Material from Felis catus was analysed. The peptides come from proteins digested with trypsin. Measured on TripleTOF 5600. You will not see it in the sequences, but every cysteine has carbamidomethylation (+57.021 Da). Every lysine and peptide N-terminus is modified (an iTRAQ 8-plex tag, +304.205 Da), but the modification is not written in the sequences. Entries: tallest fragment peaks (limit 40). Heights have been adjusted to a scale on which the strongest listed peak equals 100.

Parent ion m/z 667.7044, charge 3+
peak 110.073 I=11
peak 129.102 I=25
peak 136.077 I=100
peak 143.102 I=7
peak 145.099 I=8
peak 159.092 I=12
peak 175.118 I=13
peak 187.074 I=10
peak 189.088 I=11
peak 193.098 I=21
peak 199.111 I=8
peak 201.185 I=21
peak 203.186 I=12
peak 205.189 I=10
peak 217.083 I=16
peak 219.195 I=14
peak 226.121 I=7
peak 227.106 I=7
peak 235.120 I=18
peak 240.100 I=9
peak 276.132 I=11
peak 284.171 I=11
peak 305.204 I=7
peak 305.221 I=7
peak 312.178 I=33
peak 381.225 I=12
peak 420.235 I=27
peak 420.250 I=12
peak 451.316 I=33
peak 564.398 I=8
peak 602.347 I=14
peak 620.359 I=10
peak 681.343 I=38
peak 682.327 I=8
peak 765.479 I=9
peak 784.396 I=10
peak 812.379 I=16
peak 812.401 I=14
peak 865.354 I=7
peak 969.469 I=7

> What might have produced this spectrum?
DFNMPLTISNLK
Probability correct: 90%

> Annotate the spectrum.
- b1, 420.235
- y1, 451.316
- y2, 564.398
- b3, 681.343
- y4, 765.479
- a4, 784.396
- b4, 812.401

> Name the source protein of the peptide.
PDZ and LIM domain 5 (PDLIM5, A0ABI7XWW3), residues 23 to 34.

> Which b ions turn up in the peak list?
b1, b3 and b4.

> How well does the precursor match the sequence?
With a calculated m/z of 667.7148, the error comes to -15.6 ppm.